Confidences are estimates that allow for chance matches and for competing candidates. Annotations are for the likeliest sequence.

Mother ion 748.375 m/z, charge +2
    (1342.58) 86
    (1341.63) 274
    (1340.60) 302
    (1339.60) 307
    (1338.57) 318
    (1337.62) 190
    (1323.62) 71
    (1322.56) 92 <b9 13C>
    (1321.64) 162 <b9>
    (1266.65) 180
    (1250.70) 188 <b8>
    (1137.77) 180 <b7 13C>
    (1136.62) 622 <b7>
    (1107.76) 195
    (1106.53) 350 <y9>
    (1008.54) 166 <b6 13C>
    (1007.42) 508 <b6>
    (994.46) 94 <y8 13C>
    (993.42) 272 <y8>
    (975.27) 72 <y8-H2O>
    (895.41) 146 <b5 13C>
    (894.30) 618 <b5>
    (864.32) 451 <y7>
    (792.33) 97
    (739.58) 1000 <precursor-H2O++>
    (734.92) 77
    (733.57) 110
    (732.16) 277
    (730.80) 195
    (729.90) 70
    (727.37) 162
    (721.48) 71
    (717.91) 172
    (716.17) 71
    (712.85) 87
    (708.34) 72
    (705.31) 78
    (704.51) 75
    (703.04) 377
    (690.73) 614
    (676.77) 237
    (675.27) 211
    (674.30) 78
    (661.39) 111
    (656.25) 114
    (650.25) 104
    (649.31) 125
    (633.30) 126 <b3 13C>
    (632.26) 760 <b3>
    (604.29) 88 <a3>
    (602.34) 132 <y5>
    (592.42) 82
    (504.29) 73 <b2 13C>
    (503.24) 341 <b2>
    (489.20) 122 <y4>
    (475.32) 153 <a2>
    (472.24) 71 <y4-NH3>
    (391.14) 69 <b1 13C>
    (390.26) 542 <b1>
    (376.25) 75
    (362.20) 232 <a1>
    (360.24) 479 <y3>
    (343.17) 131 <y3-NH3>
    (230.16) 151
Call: (tmt)-C(cam)LEDFIENAR (99%)
Elemental formula: C61[13C]4H103N16[15N]O21S
Theoretical neutral mass: 1494.7340 Da
Share of listed intensity explained: 59%
From protein: Eukaryotic translation initiation factor 3 subunit E (EIF3E, P60228)
Protein's organism: Homo sapiens
Precursor neutral mass: 1494.735 Da
Residues whose order the peaks leave open: D4-F5

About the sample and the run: The origin of the sample is Homo sapiens. Conditions of this sample: material: cells (streptavidin-enriched proximity-labeled proteins); genotype: doxycycline-inducible AT1R-APEX overexpression; extract: biotin-streptavidin enrichment; method: TMT multiplexed labeling, Orbitrap. Proteins were proteolysed with trypsin. Spectra were acquired by CID fragmentation. Low-resolution MS/MS; allow 0.5 m/z on fragment masses.